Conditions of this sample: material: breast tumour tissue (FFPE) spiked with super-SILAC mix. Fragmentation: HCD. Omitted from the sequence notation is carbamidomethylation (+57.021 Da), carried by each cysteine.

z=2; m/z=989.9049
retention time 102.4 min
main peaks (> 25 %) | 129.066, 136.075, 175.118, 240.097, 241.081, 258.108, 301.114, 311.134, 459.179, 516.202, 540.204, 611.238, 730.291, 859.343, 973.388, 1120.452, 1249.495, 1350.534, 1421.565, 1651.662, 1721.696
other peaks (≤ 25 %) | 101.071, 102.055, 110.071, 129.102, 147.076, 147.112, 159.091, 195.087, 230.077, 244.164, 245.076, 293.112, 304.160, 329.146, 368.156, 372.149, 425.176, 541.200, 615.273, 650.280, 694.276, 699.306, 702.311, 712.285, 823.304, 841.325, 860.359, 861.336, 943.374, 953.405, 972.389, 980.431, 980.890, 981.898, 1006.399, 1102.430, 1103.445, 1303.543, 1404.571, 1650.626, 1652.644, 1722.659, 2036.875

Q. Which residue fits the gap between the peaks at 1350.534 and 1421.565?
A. The two peaks differ by 71.031; this matches alanine (A), residue mass 71.037.

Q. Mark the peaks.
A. 101.071 = immonium Q; 102.055 = a1; 110.071 = immonium H; 129.066 = internal AG; 195.087 = internal GH; 230.077 = internal GGD; 240.097 = b2-H2O; 241.081 = b2-NH3; 245.076 = internal ED; 258.108 = b2; 301.114 = internal AGGD; 311.134 = b3-H2O; 329.146 = b3; 368.156 = b4-H2O; 425.176 = b5-H2O; 459.179 = y4; 516.202 = y5; 540.204 = b6-H2O; 611.238 = b7-H2O; 615.273 = y6; 712.285 = b8-H2O; 730.291 = b8; 841.325 = b9-H2O; 859.343 = b9; 861.336 = y17^2; 973.388 = b10; 980.890 = precursor-H2O^2; 1006.399 = y9; 1102.430 = b11-H2O; 1103.445 = b11-NH3; 1120.452 = b11; 1249.495 = b12; 1350.534 = y12; 1404.571 = y13-NH3; 1421.565 = y13; 1650.626 = y16; 1721.696 = y17

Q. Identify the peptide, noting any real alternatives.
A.
- EQAGGDATENFEDVGHSTD, firm, 99%

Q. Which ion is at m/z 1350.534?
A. The peak at m/z 1350.534 is assigned to y12, which represents the last 12 residues (TENFEDVGHSTD), charge 1+.

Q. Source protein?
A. Cytochrome b5 (CYB5A, P00167), residues 53 to 71.

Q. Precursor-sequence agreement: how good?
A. Compared with the calculated m/z (989.8985), the error amounts to +6.5 ppm.